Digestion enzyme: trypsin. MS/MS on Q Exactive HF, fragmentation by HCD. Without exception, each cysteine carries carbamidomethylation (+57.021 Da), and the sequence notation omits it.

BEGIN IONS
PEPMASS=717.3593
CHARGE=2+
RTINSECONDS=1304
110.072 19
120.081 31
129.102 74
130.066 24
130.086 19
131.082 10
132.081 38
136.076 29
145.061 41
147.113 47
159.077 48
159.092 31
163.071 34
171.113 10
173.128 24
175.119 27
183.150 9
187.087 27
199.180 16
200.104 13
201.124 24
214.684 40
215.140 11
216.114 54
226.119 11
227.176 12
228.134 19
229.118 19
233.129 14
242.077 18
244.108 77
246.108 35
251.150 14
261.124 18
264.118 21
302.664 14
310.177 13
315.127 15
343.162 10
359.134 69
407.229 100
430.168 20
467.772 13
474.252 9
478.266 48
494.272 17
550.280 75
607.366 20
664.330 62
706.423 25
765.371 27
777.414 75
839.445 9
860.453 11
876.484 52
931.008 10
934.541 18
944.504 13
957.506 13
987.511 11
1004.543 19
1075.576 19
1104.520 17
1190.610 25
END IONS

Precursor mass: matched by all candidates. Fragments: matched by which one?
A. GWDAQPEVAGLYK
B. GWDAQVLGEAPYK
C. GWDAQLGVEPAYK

Candidate B. b and y ions with a match: 9 for A, 13 for B and 10 for C.

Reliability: 99%
Fragment assignments:
  147.11 y1
  310.18 y2
  407.23 y3
  478.27 y4
  664.33 y6
  777.41 y7
  876.48 y8
  1004.54 y9
  1075.58 y10
  1190.61 y11
  244.11 b2
  359.13 b3
  430.17 b4
  129.10 y1-18
  130.09 y1-17
  987.51 y9-17
  216.11 a2
  171.11 internal-LG
  200.10 internal-AQ
  228.13 internal-QV
  233.13 internal-PY-28
  261.12 internal-PY
  136.08 Y immonium
  159.09 W immonium